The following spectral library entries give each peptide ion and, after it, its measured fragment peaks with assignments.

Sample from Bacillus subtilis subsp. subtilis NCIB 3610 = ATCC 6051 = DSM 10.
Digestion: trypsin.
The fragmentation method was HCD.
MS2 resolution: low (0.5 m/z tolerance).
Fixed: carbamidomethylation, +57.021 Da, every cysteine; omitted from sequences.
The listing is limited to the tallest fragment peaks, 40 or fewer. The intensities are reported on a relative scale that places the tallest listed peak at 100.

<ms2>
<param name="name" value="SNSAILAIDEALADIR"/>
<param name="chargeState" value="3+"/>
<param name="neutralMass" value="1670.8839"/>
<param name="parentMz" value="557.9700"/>
<Mz>201.06 201.95 213.09 217.05 227.02 229.07 245.10 271.08 288.13 299.13 313.07 316.08 330.27 340.21 341.25 342.22 358.15 360.09 403.21 411.27 416.22 427.15 445.18 456.28 457.21 465.22 473.17 474.24 487.25 514.07 530.15 540.27 541.27 569.26 587.17 588.10 658.16 787.14 902.56 1015.42</Mz>
<RelativeIntensity>17.0 19.5 14.6 28.4 17.9 34.4 35.6 24.9 100.0 15.2 13.9 16.4 25.3 16.7 14.0 28.0 14.1 15.8 16.1 14.1 16.7 30.8 52.8 15.6 13.7 45.7 19.4 68.1 18.5 15.3 25.5 69.7 30.9 14.7 53.1 15.0 42.3 23.9 47.4 14.0</RelativeIntensity>
<label>"" "b2" "" "" "" "" "" "b3-H2O or y2-NH3" "y2" "" "" "" "" "" "" "" "" "b4" "y3" "" "" "" "" "" "" "" "b5" "y4" "" "" "" "" "" "y5-H2O or b6-NH3" "y5" "y5 isotope" "y6" "y7" "y8" "y9"</label>
</ms2>
Conf.: very strong

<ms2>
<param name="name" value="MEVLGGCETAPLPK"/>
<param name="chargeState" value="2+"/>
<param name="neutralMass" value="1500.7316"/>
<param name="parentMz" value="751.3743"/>
<Mz>201.10 213.17 226.18 229.16 233.14 244.13 245.08 261.14 262.16 283.23 301.16 342.16 357.26 359.39 360.15 361.04 374.11 381.13 445.15 454.21 455.26 473.17 525.25 558.30 572.06 576.13 621.64 626.24 689.15 755.41 786.33 915.33 972.34 973.38 1029.46 1030.53 1031.53 1088.35 1142.52 1143.65</Mz>
<RelativeIntensity>3.5 4.5 6.4 5.6 29.8 43.7 6.5 100.0 12.0 4.3 4.0 4.3 4.2 3.0 49.1 4.7 3.2 2.8 3.1 34.2 4.9 3.0 8.8 4.6 3.6 4.0 3.3 10.9 3.4 6.7 5.3 6.5 11.1 5.4 58.2 16.7 2.8 3.9 24.4 15.8</RelativeIntensity>
<label>"" "" "y2-H2O" "" "a2" "y2" "" "b2" "" "" "" "b3-H2O" "y3" "" "b3" "b3 isotope" "" "" "a4" "y4" "" "b4" "y5" "" "" "" "" "y6" "" "y7" "" "y8" "y9" "y9 isotope" "y10" "y10 isotope" "" "" "y11" "y11 isotope"</label>
</ms2>
Conf.: very strong